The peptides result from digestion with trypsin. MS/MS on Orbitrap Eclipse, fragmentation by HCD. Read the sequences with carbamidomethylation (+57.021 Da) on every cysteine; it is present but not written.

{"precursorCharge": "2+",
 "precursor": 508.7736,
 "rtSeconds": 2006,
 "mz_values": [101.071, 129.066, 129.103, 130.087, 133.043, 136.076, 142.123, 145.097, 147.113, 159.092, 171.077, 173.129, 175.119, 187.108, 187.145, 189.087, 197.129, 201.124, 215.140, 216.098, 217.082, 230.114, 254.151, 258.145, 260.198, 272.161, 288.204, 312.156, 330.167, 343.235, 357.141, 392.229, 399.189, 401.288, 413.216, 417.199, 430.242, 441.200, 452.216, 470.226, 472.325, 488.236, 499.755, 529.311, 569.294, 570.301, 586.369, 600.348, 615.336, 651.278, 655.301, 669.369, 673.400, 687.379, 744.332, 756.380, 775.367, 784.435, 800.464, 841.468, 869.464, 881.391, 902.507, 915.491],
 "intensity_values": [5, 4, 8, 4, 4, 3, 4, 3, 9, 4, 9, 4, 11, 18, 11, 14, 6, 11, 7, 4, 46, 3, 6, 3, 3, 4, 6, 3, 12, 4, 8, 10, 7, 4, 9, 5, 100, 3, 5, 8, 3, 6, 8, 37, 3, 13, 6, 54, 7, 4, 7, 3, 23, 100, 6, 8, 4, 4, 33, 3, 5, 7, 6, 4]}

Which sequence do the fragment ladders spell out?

Charge 2+ and m/z 508.7736 put the neutral mass of the precursor at 1015.533 Da.

Reading from the C-terminal end, the y series starts at water plus a proton (19.018):
y1 175.119: +156.101 = R
y ion 430.242: +255.123 = a stretch that the mass alone does not identify
y ion 529.311: +99.069 = V
y ion 600.348: +71.037 = A
y ion 687.379: +87.031 = S
y ion 800.464: +113.085 = L/I
y ion 915.491: +115.027 = D
From the last y ion up to MH+: 101.05 = T

b ions: N-terminus first, starting mass one proton (1.007):
b2 217.082: +216.075 = maybe D + T, or E + S; order not shown
b3 330.167: +113.085 = L/I
b4 417.199: +87.032 = S
b5 488.236: +71.037 = A

So far the sequence reads TDLSAV{255.123}R, with masses in place of the unread parts. L = Leu or Ile.

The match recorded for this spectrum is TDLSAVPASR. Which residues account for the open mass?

255.123 Da is PAS, whose residues add up to 255.122.
Total: 1015.530 Da calculated, 1015.533 Da from the precursor.

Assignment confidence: near certain
Assignments:
173.129 → int. LS-CO
175.119 → y1
189.087 → a2
197.129 → int. VP
201.124 → int. LS
217.082 → b2
254.151 → int. LSA-H2O
258.145 → int. SAV
272.161 → int. LSA
312.156 → b3-H2O
330.167 → b3
399.189 → b4-H2O
413.216 → y4-NH3
417.199 → b4
430.242 → y4
470.226 → b5-H2O
488.236 → b5
529.311 → y5
569.294 → b6-H2O
600.348 → y6
669.369 → y7-H2O
687.379 → y7
800.464 → y8
915.491 → y9
Probable second peptide in the scan: ITQSNAILR (2+, m/z 508.30): b2 215.140, y2 288.204, y3 401.288, y4 472.325, y5 586.369, y6 673.400, y8 902.507